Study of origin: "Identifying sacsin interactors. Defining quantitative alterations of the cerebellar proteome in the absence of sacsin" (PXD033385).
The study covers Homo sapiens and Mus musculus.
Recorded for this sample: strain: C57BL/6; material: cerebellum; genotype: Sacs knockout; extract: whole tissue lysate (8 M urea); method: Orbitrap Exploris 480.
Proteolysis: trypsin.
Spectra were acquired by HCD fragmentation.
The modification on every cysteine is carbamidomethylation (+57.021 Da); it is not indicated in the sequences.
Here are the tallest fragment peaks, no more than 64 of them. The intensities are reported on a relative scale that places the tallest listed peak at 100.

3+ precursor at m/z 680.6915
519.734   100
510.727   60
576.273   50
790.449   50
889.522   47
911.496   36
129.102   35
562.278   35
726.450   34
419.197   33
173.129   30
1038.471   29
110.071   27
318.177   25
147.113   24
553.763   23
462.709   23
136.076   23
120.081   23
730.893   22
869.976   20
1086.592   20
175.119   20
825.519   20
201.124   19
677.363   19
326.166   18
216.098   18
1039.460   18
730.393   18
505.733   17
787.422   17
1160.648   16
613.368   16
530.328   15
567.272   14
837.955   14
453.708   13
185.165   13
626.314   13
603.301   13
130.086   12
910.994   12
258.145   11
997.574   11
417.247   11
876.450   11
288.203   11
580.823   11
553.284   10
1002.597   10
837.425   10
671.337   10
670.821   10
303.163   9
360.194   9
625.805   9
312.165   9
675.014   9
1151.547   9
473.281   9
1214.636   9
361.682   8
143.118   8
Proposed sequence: ELRDHADSNIVIM[Oxidation]LVGNK (confident, 99%)
Calculated monoisotopic mass: 2039.0470 Da | Precursor error: +2.8 ppm | Backbone bonds with an ion: 12 of 17 | Observed mass: 2039.053 Da
Marked peaks:
- 110.071: H immonium
- 129.102: y1-18
- 130.086: y1-17
- 147.113: y1
- 318.177: y3
- 326.166: b5^2+
- 360.194: internal VIM[Oxidation]
- 361.682: b6^2+
- 417.247: y4
- 419.197: b7^2+
- 453.708: b8-18^2+
- 462.709: b8^2+
- 473.281: internal IVIM[Oxidation]
- 510.727: b9-18^2+
- 519.734: b9^2+
- 530.328: y5
- 567.272: b10-18^2+
- 576.273: b10^2+
- 613.368: y6-64
- 625.805: b11^2+
- 675.014: prec-17^3+
- 677.363: y6
- 726.450: y7-64
- 790.449: y7
- 825.519: y8-64
- 889.522: y8
- 1002.597: y9
- 1038.471: b9
- 1151.547: b10